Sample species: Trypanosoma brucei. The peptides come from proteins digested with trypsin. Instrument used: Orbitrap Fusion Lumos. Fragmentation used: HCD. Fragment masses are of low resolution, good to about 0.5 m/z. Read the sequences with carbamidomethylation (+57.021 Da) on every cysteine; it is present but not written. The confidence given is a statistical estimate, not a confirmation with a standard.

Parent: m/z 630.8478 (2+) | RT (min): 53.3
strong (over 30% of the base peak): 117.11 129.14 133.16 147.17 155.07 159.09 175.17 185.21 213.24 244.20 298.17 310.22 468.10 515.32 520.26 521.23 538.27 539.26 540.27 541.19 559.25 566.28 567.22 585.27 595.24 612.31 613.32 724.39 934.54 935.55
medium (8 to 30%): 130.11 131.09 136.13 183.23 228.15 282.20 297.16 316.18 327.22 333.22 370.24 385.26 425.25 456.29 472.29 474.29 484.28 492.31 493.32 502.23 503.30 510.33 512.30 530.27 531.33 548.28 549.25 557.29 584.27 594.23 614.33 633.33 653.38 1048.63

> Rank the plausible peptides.
VLNPLAIDDYK, very strong

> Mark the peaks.
y1-H2O: 129.14
imm(Y): 136.13
y1: 147.17
a2: 185.21
b2: 213.24
y2: 310.22
b3: 327.22
y3: 425.25
y4: 540.27
y5: 653.38
y6: 724.39
y8: 934.54
y8 M+1: 935.55
y9: 1048.63

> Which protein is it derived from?
Uncharacterized protein (Tb07.13M20.420, Q57YA9), residues 276 to 286.

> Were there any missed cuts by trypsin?
The peptide contains none.

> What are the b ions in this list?
b2 and b3.

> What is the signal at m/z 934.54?
Ion y8 is the peak at m/z 934.54: the last 8 residues (PLAIDDYK), charge 1+.